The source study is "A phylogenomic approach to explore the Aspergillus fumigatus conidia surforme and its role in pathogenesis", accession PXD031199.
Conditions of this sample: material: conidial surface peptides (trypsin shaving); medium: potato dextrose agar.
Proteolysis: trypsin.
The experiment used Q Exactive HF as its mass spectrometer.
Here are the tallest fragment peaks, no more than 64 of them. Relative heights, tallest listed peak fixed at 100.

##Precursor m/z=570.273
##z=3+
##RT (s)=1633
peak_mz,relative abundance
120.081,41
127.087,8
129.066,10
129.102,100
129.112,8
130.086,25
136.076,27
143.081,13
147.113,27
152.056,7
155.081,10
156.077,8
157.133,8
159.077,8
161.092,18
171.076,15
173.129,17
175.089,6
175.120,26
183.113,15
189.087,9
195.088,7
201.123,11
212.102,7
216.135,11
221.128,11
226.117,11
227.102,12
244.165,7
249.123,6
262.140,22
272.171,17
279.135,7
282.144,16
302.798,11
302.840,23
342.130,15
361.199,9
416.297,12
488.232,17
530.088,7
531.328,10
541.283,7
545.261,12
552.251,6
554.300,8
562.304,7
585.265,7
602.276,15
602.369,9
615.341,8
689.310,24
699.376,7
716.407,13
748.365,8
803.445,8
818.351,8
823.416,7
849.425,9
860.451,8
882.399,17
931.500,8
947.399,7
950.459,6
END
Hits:
1) ISKASQFEESGGPEDK - 99%
Calculated monoisotopic mass: 1707.7952 Da | Share of listed intensity explained: 43% | Cleavages seen: 10 of 15 | Precursor neutral mass: 1707.797 Da | Residues whose order the peaks leave open: I1-S2, K3-Q6, P13-E14
Labelled peaks:
ion	m/z
immonium F	120.08
y(1)-H2O	129.10
y(1)-NH3	130.09
y(1)	147.11
a(2)	173.13
b(2)-H2O	183.11
b(2)	201.12
GGP internal	212.10
y(2)	262.14
PED internal	342.13
y(4)	488.23
y(5)	545.26
y(6)	602.28
b(6)	615.34
y(7)	689.31
y(8)	818.35
y(9)	947.40